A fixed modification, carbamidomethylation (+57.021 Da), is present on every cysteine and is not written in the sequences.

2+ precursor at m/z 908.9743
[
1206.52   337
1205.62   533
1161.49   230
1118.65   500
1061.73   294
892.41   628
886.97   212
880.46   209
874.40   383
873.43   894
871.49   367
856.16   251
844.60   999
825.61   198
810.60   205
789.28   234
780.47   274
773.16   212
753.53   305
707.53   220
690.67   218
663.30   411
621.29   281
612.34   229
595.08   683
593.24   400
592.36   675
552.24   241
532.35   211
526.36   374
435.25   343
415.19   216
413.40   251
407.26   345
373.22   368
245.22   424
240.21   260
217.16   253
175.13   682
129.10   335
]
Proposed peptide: (-17.03)-QKPFQSGSTPLHLTHR (99%)
Modifications: cyclisation to pyroglutamate on the N-terminus; Chemical formula: C81H125N25O23; Theoretical neutral mass: 1815.9380 Da; Matched intensity: 39%; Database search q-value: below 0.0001; From protein: WD repeat and HMG-box DNA-binding protein 1 (WDHD1, O75717); Location: 430-445; Species: Homo sapiens; Precursor neutral mass: 1815.934 Da
Explained peaks:
175.13: y1
413.40: y3
526.36: y4
663.30: y5
873.43: y7
1061.73: y9
1118.65: y10
1205.62: y11
240.21: b2
612.34: b5
753.53: b14^2
780.47: y14-H2O^2
874.40: y7 13C
1206.52: y11 13C

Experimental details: The specimen is from Homo sapiens. The sample: run type: fraction series; strain: HCCLM3; material: cultured cells; health: hepatocellular carcinoma; medium: DMEM with 10% fetal bovine serum; extract: whole-cell lysate tryptic peptides, high-pH reversed-phase fractionated; fraction: 6. Proteolysis: trypsin. Fragmentation: HCD; instrument: Q Exactive HF. Fragment m/z values are accurate only to about 0.5.